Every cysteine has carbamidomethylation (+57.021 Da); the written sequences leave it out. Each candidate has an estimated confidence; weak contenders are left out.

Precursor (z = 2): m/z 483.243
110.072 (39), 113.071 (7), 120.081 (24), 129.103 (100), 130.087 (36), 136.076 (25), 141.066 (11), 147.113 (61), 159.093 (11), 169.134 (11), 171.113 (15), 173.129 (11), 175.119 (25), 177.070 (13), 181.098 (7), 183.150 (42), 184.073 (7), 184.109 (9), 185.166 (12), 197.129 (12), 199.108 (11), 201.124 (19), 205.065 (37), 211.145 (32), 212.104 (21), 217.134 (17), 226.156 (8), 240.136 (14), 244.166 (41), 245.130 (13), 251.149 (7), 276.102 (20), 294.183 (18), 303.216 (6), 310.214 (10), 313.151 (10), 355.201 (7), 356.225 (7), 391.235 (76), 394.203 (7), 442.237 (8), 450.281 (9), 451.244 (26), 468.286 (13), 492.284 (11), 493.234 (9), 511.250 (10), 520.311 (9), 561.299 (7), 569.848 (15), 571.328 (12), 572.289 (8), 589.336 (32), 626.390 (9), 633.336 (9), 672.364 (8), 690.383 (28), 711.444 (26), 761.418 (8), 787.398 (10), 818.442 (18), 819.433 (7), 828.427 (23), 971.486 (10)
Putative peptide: M(+15.99)GATPTPFK - 99%
Elemental formula: C43H68N10O13S
Annotation: 147.113 y1; 294.183 y2; 391.235 y3; 492.284 y4; 589.336 y5; 690.383 y6; 761.418 y7; 818.442 y8; 205.065 b2; 276.102 b3; 129.103 y1-H2O; 130.087 y1-NH3; 571.328 y5-H2O; 141.066 b2-CH4SO; 212.104 b3-CH4SO; 313.151 b4-CH4SO; 511.250 b6-CH4SO; 177.070 a2; 451.244 prec-CH4SO 2+; 120.081 F immonium

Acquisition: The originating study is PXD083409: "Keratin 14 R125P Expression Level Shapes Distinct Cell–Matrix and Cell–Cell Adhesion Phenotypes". Derived from Homo sapiens. The peptides result from digestion with trypsin. Measured on Q Exactive HF.